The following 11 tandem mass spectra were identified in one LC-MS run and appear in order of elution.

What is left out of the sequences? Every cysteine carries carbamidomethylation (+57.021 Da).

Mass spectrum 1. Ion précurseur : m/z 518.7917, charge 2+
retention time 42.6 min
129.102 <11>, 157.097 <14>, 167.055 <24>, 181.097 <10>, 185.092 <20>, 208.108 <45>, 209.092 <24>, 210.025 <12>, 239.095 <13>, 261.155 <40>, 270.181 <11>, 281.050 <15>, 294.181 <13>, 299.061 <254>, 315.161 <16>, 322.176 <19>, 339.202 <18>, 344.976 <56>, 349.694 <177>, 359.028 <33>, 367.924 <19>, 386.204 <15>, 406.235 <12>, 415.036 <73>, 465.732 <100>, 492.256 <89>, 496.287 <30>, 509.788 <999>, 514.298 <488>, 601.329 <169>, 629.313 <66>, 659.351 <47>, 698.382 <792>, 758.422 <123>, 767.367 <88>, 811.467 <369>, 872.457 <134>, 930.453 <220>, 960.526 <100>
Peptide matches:
1. QPLPSPGVGGK | 99%
PTMs: none | Formula: C46H77N13O14 | Mass error: -2.4 ppm | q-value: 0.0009 | Protein: Collagen alpha-3(VI) chain (COL6A3, P12111) | Taxon: Homo sapiens
Fragment assignments: 261.155 y(3) +GGK, 514.298 y(6) +PGV, 601.329 y(7) +S, 698.382 y(8) +P, 349.694 y(8)++, 811.467 y(9) +L, 406.235 y(9)++, 339.202 b(3) +QPL, 129.102 y(1)-H2O, 208.108 b(2)-H2O, 209.092 b(2)-NH3, 322.176 b(3)-NH3, 659.351 b(7)-H2O, 758.422 b(8)-H2O, 872.457 b(10)-H2O, 509.788 prec-H2O++, 157.097 internal-GV, 185.092 internal-PS

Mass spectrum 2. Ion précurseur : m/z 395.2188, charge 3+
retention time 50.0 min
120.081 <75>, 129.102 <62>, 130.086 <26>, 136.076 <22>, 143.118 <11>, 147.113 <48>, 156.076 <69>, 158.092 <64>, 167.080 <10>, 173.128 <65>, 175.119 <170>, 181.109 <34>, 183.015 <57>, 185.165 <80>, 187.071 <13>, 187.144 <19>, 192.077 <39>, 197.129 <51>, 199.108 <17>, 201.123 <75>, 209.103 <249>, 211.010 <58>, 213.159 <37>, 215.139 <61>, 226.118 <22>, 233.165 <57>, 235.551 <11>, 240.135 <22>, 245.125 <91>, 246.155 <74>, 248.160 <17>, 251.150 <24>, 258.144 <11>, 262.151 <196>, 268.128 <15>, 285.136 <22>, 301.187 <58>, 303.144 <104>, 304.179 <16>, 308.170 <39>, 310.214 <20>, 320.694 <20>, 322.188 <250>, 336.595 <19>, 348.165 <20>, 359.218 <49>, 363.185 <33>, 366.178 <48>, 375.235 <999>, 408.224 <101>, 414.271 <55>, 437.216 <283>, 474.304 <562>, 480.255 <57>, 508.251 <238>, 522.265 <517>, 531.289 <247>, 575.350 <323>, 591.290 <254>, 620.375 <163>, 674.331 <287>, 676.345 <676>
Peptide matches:
1. AHLDATTVLSR | 99%
PTMs: none | Formula: C50H86N16O17 | Mass error: -0.9 ppm | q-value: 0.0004 | Protein: ATP synthase F(1) complex subunit beta, mitochondrial (ATP5F1B, P06576) | Taxon: Homo sapiens
Fragment assignments: 175.119 y(1) +R, 262.151 y(2) +S, 375.235 y(3) +L, 474.304 y(4) +V, 575.350 y(5) +T, 209.103 b(2) +AH, 322.188 b(3) +L, 437.216 b(4) +D, 508.251 b(5) +A, 158.092 y(1)-NH3, 245.125 y(2)-NH3, 304.179 b(3)-H2O, 591.290 b(6)-H2O, 181.109 a(2), 480.255 a(5), 173.128 internal-TV-CO, 185.165 internal-VL-CO, 187.071 internal-DA, 201.123 internal-TV, 213.159 internal-VL, 251.150 internal-HL, 366.178 internal-HLD

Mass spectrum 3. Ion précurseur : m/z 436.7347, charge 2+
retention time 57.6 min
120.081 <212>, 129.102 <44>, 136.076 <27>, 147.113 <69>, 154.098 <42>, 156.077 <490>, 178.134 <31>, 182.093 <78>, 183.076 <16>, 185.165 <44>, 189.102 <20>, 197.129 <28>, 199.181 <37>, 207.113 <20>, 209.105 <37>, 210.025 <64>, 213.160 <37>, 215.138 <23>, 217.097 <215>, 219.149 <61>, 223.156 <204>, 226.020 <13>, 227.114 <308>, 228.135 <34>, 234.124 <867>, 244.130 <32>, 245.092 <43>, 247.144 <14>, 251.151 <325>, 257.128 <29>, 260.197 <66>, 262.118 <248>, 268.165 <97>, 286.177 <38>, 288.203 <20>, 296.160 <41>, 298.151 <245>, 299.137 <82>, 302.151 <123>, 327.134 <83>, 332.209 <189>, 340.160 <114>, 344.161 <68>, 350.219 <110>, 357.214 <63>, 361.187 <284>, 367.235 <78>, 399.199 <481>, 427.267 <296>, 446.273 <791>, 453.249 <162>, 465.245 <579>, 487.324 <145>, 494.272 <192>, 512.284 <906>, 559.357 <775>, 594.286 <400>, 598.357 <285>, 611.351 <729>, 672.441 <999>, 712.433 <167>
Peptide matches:
1. NFVLTAAH | 99%
PTMs: none | Formula: C40H61N11O11 | Mass error: -0.4 ppm | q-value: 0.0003
Fragment assignments: 156.077 y(1) +H, 227.114 y(2) +A, 298.151 y(3) +A, 399.199 y(4) +T, 512.284 y(5) +L, 611.351 y(6) +V, 262.118 b(2) +NF, 361.187 b(3) +V, 209.105 y(2)-H2O, 494.272 y(5)-H2O, 245.092 b(2)-NH3, 344.161 b(3)-NH3, 234.124 a(2), 185.165 internal-VL-CO, 197.129 internal-LT-H2O, 213.160 internal-VL, 215.138 internal-LT, 219.149 internal-FV-CO, 244.130 internal-TAA, 247.144 internal-FV, 268.165 internal-LTA-H2O, 286.177 internal-LTA, 357.214 internal-LTAA, 120.081 imm F

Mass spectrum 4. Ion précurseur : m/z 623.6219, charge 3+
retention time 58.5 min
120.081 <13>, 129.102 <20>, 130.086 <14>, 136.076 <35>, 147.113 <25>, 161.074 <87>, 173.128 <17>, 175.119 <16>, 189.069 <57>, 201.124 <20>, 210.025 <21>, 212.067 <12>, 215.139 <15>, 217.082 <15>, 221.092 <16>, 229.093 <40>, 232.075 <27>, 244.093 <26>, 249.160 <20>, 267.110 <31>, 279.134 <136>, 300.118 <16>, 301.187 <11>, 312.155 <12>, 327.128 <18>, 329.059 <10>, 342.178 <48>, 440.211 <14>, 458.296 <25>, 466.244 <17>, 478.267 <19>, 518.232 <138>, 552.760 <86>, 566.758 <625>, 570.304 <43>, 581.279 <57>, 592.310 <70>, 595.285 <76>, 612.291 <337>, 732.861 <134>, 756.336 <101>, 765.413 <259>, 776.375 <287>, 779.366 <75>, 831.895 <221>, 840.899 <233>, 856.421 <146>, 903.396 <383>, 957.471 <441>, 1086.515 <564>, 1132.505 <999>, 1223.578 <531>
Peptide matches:
1. GMESAGIHETTYNSIMK | 99%
PTMs: none | Formula: C78H125N21O28S2 | Mass error: -0.3 ppm | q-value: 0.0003
Fragment assignments: 147.113 y(1) +K, 478.267 y(4) +SIM, 592.310 y(5) +N, 856.421 y(7) +TY, 957.471 y(8) +T, 1086.515 y(9) +E, 1223.578 y(10) +H, 612.291 y(10)++, 732.861 y(13)++ +AGI, 776.375 y(14)++ +S, 840.899 y(15)++ +E, 189.069 b(2) +GM, 129.102 y(1)-H2O, 130.086 y(1)-NH3, 831.895 y(15)-H2O++, 161.074 a(2), 173.128 internal-SI-CO, 201.124 internal-SI, 217.082 internal-ES, 267.110 internal-HE, 136.076 imm Y

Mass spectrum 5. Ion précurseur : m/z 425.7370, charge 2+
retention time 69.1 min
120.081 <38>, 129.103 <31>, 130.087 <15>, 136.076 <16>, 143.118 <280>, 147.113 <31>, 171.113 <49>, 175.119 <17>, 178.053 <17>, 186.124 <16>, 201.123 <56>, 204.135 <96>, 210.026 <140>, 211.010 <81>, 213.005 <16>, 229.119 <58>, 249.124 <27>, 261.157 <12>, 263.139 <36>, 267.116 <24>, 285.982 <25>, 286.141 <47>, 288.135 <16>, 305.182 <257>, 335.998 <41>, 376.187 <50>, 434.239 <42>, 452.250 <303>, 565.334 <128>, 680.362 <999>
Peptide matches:
1. GIDIFTGK | 99%
PTMs: none | Formula: C39H63N9O12 | Mass error: -0.2 ppm | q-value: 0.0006
Fragment assignments: 147.113 y(1) +K, 204.135 y(2) +G, 305.182 y(3) +T, 452.250 y(4) +F, 565.334 y(5) +I, 680.362 y(6) +D, 171.113 b(2) +GI, 286.141 b(3) +D, 129.103 y(1)-H2O, 130.087 y(1)-NH3, 186.124 y(2)-H2O, 434.239 y(4)-H2O, 143.118 a(2), 201.123 internal-ID-CO, 229.119 internal-ID, 249.124 internal-FT, 376.187 internal-DIF, 120.081 imm F

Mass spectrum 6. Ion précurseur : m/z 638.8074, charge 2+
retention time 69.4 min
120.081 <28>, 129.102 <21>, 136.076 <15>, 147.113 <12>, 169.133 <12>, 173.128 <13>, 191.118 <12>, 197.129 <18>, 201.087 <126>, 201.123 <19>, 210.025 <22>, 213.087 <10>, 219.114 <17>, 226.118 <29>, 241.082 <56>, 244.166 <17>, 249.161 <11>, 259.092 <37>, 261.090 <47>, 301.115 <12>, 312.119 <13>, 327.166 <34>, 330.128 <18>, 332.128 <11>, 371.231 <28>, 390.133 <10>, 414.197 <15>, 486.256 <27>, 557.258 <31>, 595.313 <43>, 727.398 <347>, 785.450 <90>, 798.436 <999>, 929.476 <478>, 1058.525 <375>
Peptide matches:
1. KIEDLGAAMEEA | 99%
PTMs: none | Formula: C53H89N13O21S | Mass error: -1.1 ppm | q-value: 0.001 | Protein: Spectrin alpha chain, non-erythrocytic 1 (SPTAN1, Q13813) | Taxon: Homo sapiens
Fragment assignments: 371.231 b(3) +KIE, 486.256 b(4) +D, 727.398 b(7) +LGA, 798.436 b(8) +A, 929.476 b(9) +M, 1058.525 b(10) +E, 201.087 y(2)-H2O, 330.128 y(3)-H2O, 241.082 internal-EE-H2O, 259.092 internal-EE, 261.090 internal-ME, 332.128 internal-AME, 390.133 internal-MEE

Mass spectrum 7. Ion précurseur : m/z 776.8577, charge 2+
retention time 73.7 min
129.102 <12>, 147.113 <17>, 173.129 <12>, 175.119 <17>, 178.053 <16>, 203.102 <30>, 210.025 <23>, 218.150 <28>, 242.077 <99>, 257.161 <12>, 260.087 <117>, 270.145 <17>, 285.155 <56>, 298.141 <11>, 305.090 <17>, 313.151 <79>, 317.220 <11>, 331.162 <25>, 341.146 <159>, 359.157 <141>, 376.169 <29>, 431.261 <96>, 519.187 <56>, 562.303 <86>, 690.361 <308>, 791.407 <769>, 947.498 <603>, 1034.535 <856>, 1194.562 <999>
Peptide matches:
1. [Carbamyl]-DTVCSGVTGAMNVAK | 85%
2. anything else | 15%
PTMs: carbamylation on the N-terminus | Formula: C61H105N19O24S2 | Mass error: -0.8 ppm | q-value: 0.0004 | Protein: Perilipin-4 (PLIN4, Q96Q06) | Taxon: Homo sapiens
Fragment assignments: 147.113 y(1) +K, 218.150 y(2) +A, 317.220 y(3) +V, 431.261 y(4) +N, 562.303 y(5) +M, 690.361 y(7) +GA, 791.407 y(8) +T, 947.498 y(10) +GV, 1034.535 y(11) +S, 1194.562 y(12) +C, 260.087 b(2) +[Carbamyl]-DT, 359.157 b(3) +V, 519.187 b(4) +C, 129.102 y(1)-H2O, 242.077 b(2)-H2O, 341.146 b(3)-H2O, 331.162 a(3), 285.155 internal-NVA, 305.090 internal-CSG

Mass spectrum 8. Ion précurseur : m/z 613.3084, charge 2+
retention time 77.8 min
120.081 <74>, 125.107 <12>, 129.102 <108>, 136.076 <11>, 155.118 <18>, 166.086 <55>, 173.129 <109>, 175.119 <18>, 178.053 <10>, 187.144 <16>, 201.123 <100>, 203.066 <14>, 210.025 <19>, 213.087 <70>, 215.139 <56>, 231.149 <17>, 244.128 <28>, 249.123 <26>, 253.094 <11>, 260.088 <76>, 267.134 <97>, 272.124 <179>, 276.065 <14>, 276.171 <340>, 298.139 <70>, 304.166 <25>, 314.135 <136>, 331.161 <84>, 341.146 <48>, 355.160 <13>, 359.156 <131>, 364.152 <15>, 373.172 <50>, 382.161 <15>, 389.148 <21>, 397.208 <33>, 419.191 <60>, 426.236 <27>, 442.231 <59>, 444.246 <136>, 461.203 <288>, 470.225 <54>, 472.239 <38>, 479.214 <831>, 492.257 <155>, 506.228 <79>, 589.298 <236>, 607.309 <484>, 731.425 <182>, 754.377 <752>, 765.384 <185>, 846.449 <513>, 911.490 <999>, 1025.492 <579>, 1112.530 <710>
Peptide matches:
1. LSDGVFKPDTF | 99%
PTMs: none | Formula: C57H84N12O18 | Mass error: -0.3 ppm | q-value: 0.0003 | Protein: Prolargin (PRELP, P51888) | Taxon: Homo sapiens
Fragment assignments: 166.086 y(1) +F, 267.134 y(2) +T, 382.161 y(3) +D, 479.214 y(4) +P, 607.309 y(5) +K, 754.377 y(6) +F, 1025.492 y(9) +DGV, 1112.530 y(10) +S, 201.123 b(2) +LS, 373.172 b(4) +DG, 472.239 b(5) +V, 249.123 y(2)-H2O, 364.152 y(3)-H2O, 461.203 y(4)-H2O, 589.298 y(5)-H2O, 298.139 b(3)-H2O, 355.160 b(4)-H2O, 173.129 a(2), 444.246 a(5), 203.066 internal-SD, 213.087 internal-PD, 260.088 internal-SDG, 272.124 internal-DGV, 276.171 internal-FK, 304.166 internal-GVF, 314.135 internal-PDT, 359.156 internal-SDGV, 419.191 internal-DGVF, 442.231 internal-KPDT, 120.081 imm F

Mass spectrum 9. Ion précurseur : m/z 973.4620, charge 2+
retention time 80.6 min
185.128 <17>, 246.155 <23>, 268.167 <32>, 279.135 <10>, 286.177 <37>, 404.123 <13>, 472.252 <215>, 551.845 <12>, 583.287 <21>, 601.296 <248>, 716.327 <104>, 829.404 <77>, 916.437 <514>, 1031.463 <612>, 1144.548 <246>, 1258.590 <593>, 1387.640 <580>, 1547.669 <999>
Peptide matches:
1. IATLCENLDSLDEPEAR | 99%
PTMs: only the fixed ones | Formula: C80H132N22O32S | Mass error: -0.2 ppm | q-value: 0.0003 | Protein: AP-1 complex subunit beta-1 (AP1B1, Q10567) | Taxon: Homo sapiens
Fragment assignments: 246.155 y(2) +AR, 472.252 y(4) +PE, 601.296 y(5) +E, 716.327 y(6) +D, 829.404 y(7) +L, 916.437 y(8) +S, 1031.463 y(9) +D, 1144.548 y(10) +L, 1258.590 y(11) +N, 1387.640 y(12) +E, 1547.669 y(13) +C, 185.128 b(2) +IA, 286.177 b(3) +T, 583.287 y(5)-H2O, 268.167 b(3)-H2O, 404.123 internal-CEN

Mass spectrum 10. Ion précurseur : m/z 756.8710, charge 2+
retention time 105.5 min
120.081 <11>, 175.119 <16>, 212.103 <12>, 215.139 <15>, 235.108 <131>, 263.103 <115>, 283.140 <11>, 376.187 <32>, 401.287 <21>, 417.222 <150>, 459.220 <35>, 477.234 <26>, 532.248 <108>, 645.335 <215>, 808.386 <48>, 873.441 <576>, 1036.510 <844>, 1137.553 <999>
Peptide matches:
1. DFLTYDILDQNR | 99%
PTMs: none | Formula: C67H101N17O23 | Mass error: +1.2 ppm | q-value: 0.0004 | Protein: Glutathione S-transferase Mu 3 (GSTM3, P21266) | Taxon: Homo sapiens
Fragment assignments: 175.119 y(1) +R, 417.222 y(3) +QN, 532.248 y(4) +D, 645.335 y(5) +L, 873.441 y(7) +DI, 1036.510 y(8) +Y, 1137.553 y(9) +T, 263.103 b(2) +DF, 376.187 b(3) +L, 477.234 b(4) +T, 459.220 b(4)-H2O, 235.108 a(2), 215.139 internal-LT, 120.081 imm F

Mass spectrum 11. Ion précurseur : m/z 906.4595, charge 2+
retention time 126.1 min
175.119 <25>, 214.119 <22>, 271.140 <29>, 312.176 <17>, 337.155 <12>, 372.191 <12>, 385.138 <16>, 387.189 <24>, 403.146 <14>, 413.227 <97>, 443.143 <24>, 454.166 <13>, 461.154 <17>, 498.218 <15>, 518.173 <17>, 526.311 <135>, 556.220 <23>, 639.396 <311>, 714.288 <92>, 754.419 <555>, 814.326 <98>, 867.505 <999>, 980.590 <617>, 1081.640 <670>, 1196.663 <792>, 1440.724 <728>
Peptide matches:
1. [Carbamyl]-GLGTDEDTIIDIITHR | 90%
PTMs: carbamylation on the N-terminus | Formula: C76H126N22O29 | Mass error: -0.9 ppm | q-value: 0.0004 | Protein: Annexin A6 (ANXA6, P08133) | Taxon: Homo sapiens
Fragment assignments: 175.119 y(1) +R, 312.176 y(2) +H, 413.227 y(3) +T, 526.311 y(4) +I, 639.396 y(5) +I, 754.419 y(6) +D, 867.505 y(7) +I, 980.590 y(8) +I, 1081.640 y(9) +T, 1196.663 y(10) +D, 1440.724 y(12) +DE, 214.119 b(2) +[Carbamyl]-GL, 271.140 b(3) +G, 372.191 b(4) +T, 814.326 b(8)-H2O, 387.189 internal-LGTD, 403.146 internal-GTDE, 461.154 internal-TDED

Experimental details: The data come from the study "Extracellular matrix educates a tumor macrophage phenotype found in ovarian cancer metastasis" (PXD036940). The specimen is from Homo sapiens. Sample details: clinical group: ovarian cancer metastasis; extract: ECM enrichment, urea solubilization, trypsin digest. The peptides come from proteins digested with trypsin. Instrument of acquisition: Q Exactive.